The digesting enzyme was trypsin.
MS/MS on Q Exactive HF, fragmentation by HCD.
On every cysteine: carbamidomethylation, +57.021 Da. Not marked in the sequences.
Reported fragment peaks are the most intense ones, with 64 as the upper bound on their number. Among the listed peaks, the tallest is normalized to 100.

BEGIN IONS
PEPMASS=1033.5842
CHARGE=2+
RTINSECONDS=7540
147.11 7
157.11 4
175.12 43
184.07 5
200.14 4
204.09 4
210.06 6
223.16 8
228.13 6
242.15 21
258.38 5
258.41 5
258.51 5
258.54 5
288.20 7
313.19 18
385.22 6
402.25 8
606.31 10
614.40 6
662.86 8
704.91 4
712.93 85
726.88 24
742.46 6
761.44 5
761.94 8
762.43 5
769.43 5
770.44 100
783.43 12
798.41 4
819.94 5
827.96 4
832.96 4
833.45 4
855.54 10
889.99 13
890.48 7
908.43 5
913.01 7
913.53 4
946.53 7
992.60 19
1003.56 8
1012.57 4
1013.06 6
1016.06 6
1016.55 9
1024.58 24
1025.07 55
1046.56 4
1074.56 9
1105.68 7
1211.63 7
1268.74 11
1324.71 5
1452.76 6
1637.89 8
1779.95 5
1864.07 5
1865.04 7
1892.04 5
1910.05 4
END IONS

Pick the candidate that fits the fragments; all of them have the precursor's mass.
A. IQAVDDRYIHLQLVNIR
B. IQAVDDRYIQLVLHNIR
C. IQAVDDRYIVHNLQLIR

IQAVDDRYIHLQLVNIR, listed as A. b and y ions that find a matching peak: 27 for A, 18 for B and 17 for C.

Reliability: 99%
Annotation:
175.12 → y1
288.20 → y2
402.25 → y3
614.40 → y5
742.46 → y6
855.54 → y7
992.60 → y8
1105.68 → y9
1268.74 → y10
712.93 → y11(2+)
770.44 → y12(2+)
827.96 → y13(2+)
913.01 → y15(2+)
242.15 → b2
313.19 → b3
798.41 → b7
1074.56 → b9
1211.63 → b10
606.31 → b10(2+)
1324.71 → b11
662.86 → b11(2+)
1452.76 → b12
726.88 → b12(2+)
783.43 → b13(2+)
832.96 → b14(2+)
889.99 → b15(2+)
1892.04 → b16
157.11 → y1-H2O
385.22 → y3-NH3
761.44 → y12-H2O(2+)
761.94 → y12-NH3(2+)
1637.89 → y13-NH3
1046.56 → a9
1024.58 → parent-H2O(2+)
1025.07 → parent-NH3(2+)
200.14 → internal NI-CO
228.13 → internal NI